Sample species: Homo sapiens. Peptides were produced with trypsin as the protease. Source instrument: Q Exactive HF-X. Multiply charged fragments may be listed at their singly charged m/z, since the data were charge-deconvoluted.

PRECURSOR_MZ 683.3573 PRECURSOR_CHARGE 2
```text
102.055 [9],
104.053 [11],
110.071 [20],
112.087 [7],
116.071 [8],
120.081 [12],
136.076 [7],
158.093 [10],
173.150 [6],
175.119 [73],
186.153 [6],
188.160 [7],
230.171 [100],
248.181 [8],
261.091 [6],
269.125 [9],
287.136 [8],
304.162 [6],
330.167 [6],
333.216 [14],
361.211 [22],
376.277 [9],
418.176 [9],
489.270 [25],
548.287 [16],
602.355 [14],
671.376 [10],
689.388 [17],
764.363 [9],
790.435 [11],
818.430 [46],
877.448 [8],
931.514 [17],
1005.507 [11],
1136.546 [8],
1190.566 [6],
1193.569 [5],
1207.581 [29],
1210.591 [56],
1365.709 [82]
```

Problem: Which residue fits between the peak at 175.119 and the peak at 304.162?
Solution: The residue matching the gap of 129.043 is glutamate (E), residue mass 129.043.

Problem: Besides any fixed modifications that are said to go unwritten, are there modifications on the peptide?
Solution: Yes, the peptide carries a TMT 6/10/11-plex tag on the N-terminus.

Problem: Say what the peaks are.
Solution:
m/z 175.12: y1 +R
m/z 304.16: y2 +E
m/z 548.29: y4 +IM
m/z 764.36: y6 +SE
m/z 877.45: y7 +L
m/z 1005.51: y8 +Q
m/z 361.21: b1 +(+229.16)-M
m/z 489.27: b2 +Q
m/z 602.36: b3 +L
m/z 689.39: b4 +S
m/z 818.43: b5 +E
m/z 931.51: b6 +I
m/z 158.09: y1-NH3
m/z 287.14: y2-NH3
m/z 418.18: y3-NH3
m/z 330.17: y5-H2O²⁺
m/z 671.38: b4-H2O
m/z 333.22: a1
m/z 790.44: a5
m/z 1365.71: precursor
m/z 261.09: internal ME
m/z 102.06: imm. E
m/z 104.05: imm. M
m/z 112.09: imm. R-NH3
m/z 230.17: intact tag

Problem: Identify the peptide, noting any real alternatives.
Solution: (+229.16)-MQLSEIMER (99%)

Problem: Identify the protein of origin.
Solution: Nucleolar protein 14 (NOP14, P78316), residues 817 to 825.

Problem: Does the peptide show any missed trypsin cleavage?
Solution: Missed cleavages: none.

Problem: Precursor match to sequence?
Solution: m/z calculated: 683.3570. Resulting error: +0.4 ppm.

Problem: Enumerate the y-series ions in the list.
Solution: y1, y2, y4, y6, y7 and y8.